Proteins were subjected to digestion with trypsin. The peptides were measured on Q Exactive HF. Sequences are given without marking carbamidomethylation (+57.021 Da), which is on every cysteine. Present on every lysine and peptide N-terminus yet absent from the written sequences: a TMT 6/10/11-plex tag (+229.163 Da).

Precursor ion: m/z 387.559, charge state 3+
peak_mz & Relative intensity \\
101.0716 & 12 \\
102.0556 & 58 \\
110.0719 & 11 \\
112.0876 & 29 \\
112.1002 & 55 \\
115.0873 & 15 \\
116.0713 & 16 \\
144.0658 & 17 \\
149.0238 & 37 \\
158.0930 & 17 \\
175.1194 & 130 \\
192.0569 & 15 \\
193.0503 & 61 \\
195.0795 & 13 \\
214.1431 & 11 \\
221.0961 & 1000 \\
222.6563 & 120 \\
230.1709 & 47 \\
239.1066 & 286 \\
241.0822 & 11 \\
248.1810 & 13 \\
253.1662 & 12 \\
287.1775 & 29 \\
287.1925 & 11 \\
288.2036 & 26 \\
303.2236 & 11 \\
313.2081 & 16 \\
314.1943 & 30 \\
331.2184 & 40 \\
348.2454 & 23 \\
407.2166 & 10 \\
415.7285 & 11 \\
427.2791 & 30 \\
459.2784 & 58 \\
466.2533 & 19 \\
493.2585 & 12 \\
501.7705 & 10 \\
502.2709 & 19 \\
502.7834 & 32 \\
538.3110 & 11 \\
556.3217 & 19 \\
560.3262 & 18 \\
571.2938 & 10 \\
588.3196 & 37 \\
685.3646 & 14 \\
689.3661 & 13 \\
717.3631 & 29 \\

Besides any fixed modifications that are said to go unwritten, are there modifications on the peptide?
No modifications to list.

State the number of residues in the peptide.
Residues: 7.

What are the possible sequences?
- TQEELRR	99%

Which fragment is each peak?
y1+ = 175.1194 | y3++ = 222.6563 | y4++ = 287.1775 | y6++ = 415.7285 | b1+ = 331.2184 | b2+ = 459.2784 | b3+ = 588.3196 | b4+ = 717.3631 | y1-NH3+ = 158.0930 | y2-H2O+ = 313.2081 | y2-NH3+ = 314.1943 | y3-NH3+ = 427.2791 | y3-NH3++ = 214.1431 | y4-NH3+ = 556.3217 | y5-NH3+ = 685.3646 | y6-NH3++ = 407.2166 | b3-NH3+ = 571.2938 | a1+ = 303.2236 | a3+ = 560.3262 | a4+ = 689.3661 | Q immonium = 101.0716 | E immonium = 102.0556 | R-NH3 immonium = 112.0876 | cleaved tag = 230.1709